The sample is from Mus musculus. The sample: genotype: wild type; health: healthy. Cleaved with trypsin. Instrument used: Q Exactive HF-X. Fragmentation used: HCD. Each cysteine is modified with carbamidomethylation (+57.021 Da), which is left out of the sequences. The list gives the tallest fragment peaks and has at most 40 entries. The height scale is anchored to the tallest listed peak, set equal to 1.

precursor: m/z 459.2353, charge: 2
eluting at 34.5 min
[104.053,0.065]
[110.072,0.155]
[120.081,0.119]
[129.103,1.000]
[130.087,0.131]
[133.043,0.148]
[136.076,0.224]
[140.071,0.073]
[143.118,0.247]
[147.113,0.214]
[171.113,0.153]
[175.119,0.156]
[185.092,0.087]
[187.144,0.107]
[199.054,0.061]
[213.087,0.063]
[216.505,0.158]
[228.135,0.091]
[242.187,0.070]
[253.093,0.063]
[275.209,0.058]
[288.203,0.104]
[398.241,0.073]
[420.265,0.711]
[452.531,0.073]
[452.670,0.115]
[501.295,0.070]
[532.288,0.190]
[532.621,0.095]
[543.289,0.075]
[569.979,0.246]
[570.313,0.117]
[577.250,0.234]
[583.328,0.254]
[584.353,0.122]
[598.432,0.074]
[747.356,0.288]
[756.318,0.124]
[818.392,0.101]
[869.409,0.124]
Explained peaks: 175.119: y1, 577.250: y5, 747.356: y7, 818.392: y8, 171.113: b2, 228.135: b3, 143.118: a2, 133.043: imm(C(cam))
Peptide matches:
#1 VAGINACGR - 0.99
PTMs: only the fixed ones | Chemical formula: C36H64N14O12S | Calculated mass: 916.4549 Da | Precursor mass error: +1.3 ppm | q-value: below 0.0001 | From protein: Host cell factor 1 (Hcfc1, Q61191) | Position in protein: 1876-1884 | Taxon: Mus musculus | Order taken from the database: N5-G8